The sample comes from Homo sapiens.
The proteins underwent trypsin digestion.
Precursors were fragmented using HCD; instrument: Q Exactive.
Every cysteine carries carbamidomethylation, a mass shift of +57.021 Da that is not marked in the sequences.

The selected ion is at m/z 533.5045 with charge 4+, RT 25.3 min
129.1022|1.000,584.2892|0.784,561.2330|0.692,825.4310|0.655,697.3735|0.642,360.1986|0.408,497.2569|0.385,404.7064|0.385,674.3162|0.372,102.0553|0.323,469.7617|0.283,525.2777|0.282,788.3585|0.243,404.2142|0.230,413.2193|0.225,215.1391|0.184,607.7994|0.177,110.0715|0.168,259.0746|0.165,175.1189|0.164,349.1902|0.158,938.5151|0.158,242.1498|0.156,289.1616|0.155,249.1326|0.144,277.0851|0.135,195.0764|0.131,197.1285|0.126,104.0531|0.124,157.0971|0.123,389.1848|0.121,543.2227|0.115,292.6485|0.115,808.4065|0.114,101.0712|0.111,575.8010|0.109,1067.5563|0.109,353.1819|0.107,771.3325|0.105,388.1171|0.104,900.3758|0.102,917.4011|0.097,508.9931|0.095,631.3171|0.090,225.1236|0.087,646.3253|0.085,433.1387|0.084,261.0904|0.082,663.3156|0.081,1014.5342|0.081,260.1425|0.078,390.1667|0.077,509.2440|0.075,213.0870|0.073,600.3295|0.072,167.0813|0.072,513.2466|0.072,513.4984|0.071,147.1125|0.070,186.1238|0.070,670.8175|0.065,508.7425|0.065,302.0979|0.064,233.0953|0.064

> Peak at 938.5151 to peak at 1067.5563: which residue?
That is a gap of 129.0412, so it matches glutamate (E) (residue mass 129.0426).

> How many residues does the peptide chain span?
It has 18 residues.

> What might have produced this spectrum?
KMEGDLNEM[Oxidation]EIQLSHANR
Probability correct: 99%

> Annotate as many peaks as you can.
[(101.0712, "imm(Q)"), (102.0553, "imm(E)"), (104.0531, "imm(M)"), (110.0715, "imm(H)"), (175.1189, "y1"), (233.0953, "internal ME-CO"), (242.1498, "internal IQ"), (249.1326, "y4++"), (259.0746, "internal EM[Oxidation]-H2O"), (260.1425, "b2"), (261.0904, "internal ME"), (277.0851, "internal EM[Oxidation]"), (289.1616, "y2"), (292.6485, "y5++"), (302.0979, "internal EGD"), (349.1902, "y6++"), (360.1986, "y3"), (389.1848, "b3"), (390.1667, "internal M[Oxidation]EI"), (404.2142, "y7-H2O++"), (404.7064, "y7-NH3++"), (413.2193, "y7++"), (433.1387, "internal MEGD"), (469.7617, "y8++"), (497.2569, "y4"), (525.2777, "y9-H2O++"), (543.2227, "b5-H2O"), (561.2330, "b5"), (575.8010, "y10-CH4SO++"), (584.2892, "y5"), (607.7994, "y10++"), (646.3253, "a6"), (663.3156, "y11-H2O++"), (674.3162, "b6"), (697.3735, "y6"), (771.3325, "b7-NH3"), (788.3585, "b7"), (808.4065, "y7-NH3"), (825.4310, "y7"), (900.3758, "b8-NH3"), (917.4011, "b8"), (938.5151, "y8"), (1067.5563, "y9")]

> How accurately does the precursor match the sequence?
The error is +2.6 ppm relative to the theoretical m/z of 533.5031.